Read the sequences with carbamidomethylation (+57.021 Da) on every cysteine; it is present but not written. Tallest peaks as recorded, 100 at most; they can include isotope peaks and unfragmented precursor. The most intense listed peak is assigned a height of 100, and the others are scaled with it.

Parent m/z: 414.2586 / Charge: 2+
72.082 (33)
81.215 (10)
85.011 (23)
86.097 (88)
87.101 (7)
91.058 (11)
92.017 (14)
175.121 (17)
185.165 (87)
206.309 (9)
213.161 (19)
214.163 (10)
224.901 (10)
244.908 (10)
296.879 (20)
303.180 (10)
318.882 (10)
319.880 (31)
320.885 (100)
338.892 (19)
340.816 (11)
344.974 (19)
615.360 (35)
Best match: VIAQLGAR (0.90)
Mods: none | Molecular formula: C36H66N12O10 | Calculated mass: 826.5025 Da | Intensity explained: 49% | Cleavages seen: 3 of 7 | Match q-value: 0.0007 | Protein: Penicillin-binding protein 1A (ponA, Q04707) | Protein's organism: Streptococcus pneumoniae | Neutral mass: 826.503 Da | Order taken from the database: V1-I2, A3-L5, G6-A7
Fragment matches:
72.082 imm. V
86.097 imm. L/I
87.101 imm. L/I iso1
175.121 y1+
185.165 a2+
213.161 b2+
303.180 y3+
615.360 y6+

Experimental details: The sample was taken from Streptococcus pneumoniae TIGR4. Conditions of this sample: strain: TIGR4; material: purified 70S ribosome; genotype: wild type; extract: in-gel trypsin digest, three gel slices. The peptides result from digestion with trypsin. The mass spectrometer was Q Exactive HF.